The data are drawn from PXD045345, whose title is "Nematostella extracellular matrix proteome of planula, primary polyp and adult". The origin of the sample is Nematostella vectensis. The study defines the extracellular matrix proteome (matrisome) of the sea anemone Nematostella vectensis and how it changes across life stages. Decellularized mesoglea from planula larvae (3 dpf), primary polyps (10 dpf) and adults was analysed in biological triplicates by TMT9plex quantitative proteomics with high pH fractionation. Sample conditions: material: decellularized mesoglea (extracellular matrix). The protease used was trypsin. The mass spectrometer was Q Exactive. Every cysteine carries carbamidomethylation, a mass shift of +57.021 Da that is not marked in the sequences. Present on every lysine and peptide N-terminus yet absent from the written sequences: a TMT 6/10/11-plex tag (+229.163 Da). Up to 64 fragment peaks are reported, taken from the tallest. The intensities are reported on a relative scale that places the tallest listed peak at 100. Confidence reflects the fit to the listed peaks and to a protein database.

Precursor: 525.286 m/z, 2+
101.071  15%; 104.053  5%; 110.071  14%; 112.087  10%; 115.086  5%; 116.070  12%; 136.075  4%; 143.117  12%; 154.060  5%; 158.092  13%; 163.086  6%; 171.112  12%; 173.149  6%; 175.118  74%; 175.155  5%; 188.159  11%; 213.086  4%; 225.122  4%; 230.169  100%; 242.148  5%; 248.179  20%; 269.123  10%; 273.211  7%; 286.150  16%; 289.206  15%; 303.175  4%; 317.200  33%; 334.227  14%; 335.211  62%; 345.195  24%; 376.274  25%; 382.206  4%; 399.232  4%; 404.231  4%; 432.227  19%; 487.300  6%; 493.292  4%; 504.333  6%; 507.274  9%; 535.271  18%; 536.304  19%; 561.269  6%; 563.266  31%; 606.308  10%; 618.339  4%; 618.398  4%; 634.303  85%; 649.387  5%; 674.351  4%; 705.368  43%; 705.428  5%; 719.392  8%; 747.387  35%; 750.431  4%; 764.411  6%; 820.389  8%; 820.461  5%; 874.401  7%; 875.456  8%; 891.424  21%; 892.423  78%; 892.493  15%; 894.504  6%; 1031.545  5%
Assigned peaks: 230.169 whole tag, 634.303 b4, 175.118 y1, 705.368 y6, 747.387 b5, 317.200 a1, 563.266 b3, 345.195 b1, 432.227 b2, 535.271 a3, 286.150 y2-NH3, 101.071 imm. Q, 158.092 y1-NH3, 112.087 imm. R-NH3, 606.308 a4, 719.392 a5, 487.300 y4, 242.148 LQ internal, 104.053 imm. M, 618.339 y5, 399.232 y3-NH3, 303.175 y2, 404.231 a2
Possible sequences: {"DSMALQR": "99%"}
Monoisotopic mass: 1048.5538 Da
Bonds covered: 6 of 6
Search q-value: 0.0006
Protein: Stress-70 protein, mitochondrial (NEMVEDRAFT_v1g86017, A7RLN7)
Location: 260-266
Precursor neutral mass: 1048.557 Da
Residues whose order the peaks leave open: none